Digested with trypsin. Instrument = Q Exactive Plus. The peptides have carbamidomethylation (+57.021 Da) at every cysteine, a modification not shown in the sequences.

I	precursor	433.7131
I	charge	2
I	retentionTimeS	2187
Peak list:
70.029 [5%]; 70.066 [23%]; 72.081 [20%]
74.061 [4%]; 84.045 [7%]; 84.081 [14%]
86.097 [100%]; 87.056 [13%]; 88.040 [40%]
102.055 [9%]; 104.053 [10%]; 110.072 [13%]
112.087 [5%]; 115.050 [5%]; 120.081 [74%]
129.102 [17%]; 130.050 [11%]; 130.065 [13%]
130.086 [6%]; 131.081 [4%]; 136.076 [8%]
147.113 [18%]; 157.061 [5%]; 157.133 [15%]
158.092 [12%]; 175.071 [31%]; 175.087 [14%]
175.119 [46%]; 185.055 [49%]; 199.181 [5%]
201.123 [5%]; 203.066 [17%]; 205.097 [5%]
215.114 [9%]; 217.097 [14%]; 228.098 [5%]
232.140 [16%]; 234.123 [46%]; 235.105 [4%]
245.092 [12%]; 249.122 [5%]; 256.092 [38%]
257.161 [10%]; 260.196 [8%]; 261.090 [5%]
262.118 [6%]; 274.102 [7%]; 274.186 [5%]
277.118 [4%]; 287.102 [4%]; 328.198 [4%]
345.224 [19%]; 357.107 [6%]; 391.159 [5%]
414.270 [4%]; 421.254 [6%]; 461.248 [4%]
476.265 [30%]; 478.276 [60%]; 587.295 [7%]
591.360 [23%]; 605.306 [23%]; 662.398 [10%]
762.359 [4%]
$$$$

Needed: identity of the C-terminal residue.
R (arginine).

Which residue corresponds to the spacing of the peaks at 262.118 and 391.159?
gap=129.041; residue=glutamate (E); residue mass=129.043

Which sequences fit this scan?
- NFEMLGR | very high, 99%

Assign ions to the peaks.
imm. E-H2O (84.045); imm. L/I (86.097); a1 (87.056); imm. E (102.055); imm. M (104.053); imm. R-NH3 (112.087); imm. F (120.081); y1-NH3 (158.092); y1 (175.119); y2-NH3 (215.114); y2 (232.140); a2 (234.123); b2-NH3 (245.092); internal-FE-CO (249.122); internal-EM (261.090); b2 (262.118); internal-FE (277.118); y3-NH3 (328.198); y3 (345.224); b3 (391.159); y4 (476.265); y5-H2O (587.295); y5 (605.306)
Likely co-fragmented peptide: DSALGFVR (2+, m/z 432.73): b2 (203.066); b3 (274.102); y2 (274.186); y3 (421.254); y4 (478.276); y5 (591.360); y6 (662.398)